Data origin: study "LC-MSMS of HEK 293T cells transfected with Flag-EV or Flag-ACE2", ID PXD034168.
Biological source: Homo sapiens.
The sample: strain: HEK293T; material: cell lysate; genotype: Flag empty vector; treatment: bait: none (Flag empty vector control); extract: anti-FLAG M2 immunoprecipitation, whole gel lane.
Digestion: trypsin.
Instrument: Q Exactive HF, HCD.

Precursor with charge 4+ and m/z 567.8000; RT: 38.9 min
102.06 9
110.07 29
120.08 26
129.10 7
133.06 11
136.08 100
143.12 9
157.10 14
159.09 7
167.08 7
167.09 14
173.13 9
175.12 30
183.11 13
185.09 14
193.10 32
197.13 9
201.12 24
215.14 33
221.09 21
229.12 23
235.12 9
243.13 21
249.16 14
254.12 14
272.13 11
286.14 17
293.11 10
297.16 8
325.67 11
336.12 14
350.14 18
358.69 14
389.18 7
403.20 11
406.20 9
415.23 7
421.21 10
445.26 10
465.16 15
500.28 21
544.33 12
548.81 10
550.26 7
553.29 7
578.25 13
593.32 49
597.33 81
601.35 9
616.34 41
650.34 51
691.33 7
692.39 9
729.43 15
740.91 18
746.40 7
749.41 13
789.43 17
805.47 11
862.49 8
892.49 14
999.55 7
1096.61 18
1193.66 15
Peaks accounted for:
175.12 y(1) +R
553.29 y(4) +PSH[Carbamidomethyl]
650.34 y(5) +P
325.67 y(5)++
749.41 y(6) +V
862.49 y(7) +L
999.55 y(8) +H
500.28 y(8)++
1096.61 y(9) +P
548.81 y(9)++
1193.66 y(10) +P
597.33 y(10)++
740.91 y(13)++ +SSL
789.43 y(14)++ +P
229.12 b(2) +LD
286.14 b(3) +G
578.25 b(5) +YE
691.33 b(6) +L
201.12 a(2)
550.26 a(5)
157.10 int. PS-CO
167.08 int. PS-H2O
185.09 int. PS
193.10 int. GY-CO
197.13 int. VP
215.14 int. EL-CO
221.09 int. GY
235.12 int. PH
243.13 int. EL
254.12 int. PSS-H2O
272.13 int. PSS
293.11 int. YE
336.12 int. DGY
350.14 int. GYE
406.20 int. YEL
445.26 int. LPPH
465.16 int. DGYE
544.33 int. PPHLV
102.06 imm(E)
110.07 imm(H)
136.08 imm(Y)
Best match: LDGYELPSSLPPHLVPPSH[Carbamidomethyl]R, moderate
Observed mass: 2267.171 Da